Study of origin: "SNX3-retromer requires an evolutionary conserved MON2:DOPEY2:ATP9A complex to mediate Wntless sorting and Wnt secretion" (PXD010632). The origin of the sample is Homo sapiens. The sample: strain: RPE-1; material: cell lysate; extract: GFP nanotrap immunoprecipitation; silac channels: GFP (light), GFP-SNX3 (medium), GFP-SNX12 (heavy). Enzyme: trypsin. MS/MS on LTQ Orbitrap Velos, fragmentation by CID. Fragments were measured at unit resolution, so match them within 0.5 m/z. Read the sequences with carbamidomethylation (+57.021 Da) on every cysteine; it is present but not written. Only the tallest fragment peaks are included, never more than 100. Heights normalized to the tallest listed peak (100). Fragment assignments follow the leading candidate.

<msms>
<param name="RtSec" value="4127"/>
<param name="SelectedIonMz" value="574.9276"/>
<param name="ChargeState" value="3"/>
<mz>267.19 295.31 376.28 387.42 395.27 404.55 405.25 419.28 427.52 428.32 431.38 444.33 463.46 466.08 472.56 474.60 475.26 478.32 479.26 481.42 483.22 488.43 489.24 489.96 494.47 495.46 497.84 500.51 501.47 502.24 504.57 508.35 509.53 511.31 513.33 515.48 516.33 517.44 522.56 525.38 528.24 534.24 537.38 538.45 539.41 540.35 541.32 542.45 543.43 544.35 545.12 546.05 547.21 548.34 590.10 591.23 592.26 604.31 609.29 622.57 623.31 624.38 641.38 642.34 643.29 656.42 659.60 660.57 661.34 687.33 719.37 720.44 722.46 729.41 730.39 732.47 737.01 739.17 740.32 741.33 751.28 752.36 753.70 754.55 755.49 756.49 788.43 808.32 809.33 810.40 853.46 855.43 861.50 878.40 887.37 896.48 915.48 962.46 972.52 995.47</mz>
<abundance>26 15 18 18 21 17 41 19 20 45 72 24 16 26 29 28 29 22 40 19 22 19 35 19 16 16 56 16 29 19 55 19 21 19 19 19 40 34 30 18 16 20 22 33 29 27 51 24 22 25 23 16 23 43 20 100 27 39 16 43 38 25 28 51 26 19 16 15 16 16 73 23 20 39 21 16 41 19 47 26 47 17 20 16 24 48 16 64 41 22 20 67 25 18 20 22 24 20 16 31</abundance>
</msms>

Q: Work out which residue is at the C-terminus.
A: Arginine [R].

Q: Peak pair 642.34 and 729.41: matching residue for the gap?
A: The gap equals 87.07 and corresponds to serine (S), which has a residue mass of 87.03.

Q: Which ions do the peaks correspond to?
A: 405.25 is y3; 479.26 is b4; 497.84 is y8++; 534.24 is y4; 541.32 is y9++; 591.23 is y5; 592.26 is y5 M+1; 622.57 is y10++; 642.34 is b5; 643.29 is b5 M+1; 729.41 is b6; 730.39 is b6 M+1; 737.01 is y12++; 751.28 is y6; 752.36 is y6 M+1; 808.32 is y7; 809.33 is y7 M+1; 915.48 is b7; 972.52 is b8

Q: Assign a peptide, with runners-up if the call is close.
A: NK(+8)EVYSWGCGEYGR(+10)
Probability correct: 0.99

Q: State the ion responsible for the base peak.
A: You are looking at y5 at m/z 591.23, which corresponds to the last 5 residues (GEYGR), charge 1+.

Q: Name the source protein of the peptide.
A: Serine/threonine-protein kinase Nek9 (NEK9, Q8TD19), residues 498 to 511.

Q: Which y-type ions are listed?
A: y3, y4, y5, y6, y7, y8, y9, y10 and y12.

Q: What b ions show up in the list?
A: b4, b5, b6, b7 and b8.